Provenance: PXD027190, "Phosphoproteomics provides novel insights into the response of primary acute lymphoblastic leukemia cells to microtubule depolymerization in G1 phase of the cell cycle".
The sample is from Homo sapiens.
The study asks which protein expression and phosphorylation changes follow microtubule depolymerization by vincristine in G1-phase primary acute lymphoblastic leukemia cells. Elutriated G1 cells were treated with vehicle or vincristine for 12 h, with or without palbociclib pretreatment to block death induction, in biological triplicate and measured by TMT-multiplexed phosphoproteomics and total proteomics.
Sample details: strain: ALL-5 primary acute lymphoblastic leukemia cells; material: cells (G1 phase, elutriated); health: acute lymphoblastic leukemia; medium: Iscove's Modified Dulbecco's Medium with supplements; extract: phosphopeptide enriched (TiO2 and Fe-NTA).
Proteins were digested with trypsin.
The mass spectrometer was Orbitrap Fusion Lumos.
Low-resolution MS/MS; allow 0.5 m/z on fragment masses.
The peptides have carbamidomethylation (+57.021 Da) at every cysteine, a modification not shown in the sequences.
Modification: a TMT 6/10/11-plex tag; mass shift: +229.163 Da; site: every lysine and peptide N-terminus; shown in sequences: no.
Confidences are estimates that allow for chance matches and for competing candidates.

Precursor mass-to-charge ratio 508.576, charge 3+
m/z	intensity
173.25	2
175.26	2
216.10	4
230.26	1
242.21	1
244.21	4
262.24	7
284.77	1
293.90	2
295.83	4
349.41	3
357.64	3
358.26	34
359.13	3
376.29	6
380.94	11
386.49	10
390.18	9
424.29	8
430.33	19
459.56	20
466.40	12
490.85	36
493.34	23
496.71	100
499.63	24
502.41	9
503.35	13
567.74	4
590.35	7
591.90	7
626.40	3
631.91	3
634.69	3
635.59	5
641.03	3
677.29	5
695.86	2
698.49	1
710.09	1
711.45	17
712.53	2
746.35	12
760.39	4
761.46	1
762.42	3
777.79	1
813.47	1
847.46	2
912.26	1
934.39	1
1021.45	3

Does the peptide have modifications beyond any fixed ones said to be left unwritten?
Yes (phosphorylation on Y6).

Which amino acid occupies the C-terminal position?
Arginine, i.e. R.

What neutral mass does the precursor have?
Taking the proton mass 1.00728 off the m/z and then multiplying by 3 gives 1522.706 Da.

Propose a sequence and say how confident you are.
#1 TVCSTY(ph)LQSR (high)
#2 TVCST(ph)YLQSR (very low)

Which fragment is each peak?
262.24,y2
390.18,y3
503.35,y4
746.35,y5
847.46,y6
424.29,y6^2
934.39,y7
430.33,b2
590.35,b3
677.29,b4
1021.45,b6
567.74,b7^2
631.91,b8^2
244.21,y2-H2O
760.39,b5-H2O
380.94,b5-H2O^2
502.41,b6-H2O^2
761.46,b5-H2O M+1

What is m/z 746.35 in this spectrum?
Ion: y5. m/z: 746.35. Corresponds to the last 5 residues (YLQSR), charge 1+.

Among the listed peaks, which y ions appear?
y2, y3, y4, y5, y6 and y7.

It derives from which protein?
Homeodomain-interacting protein kinase 3 (HIPK3, Q9H422), residues 354 to 363.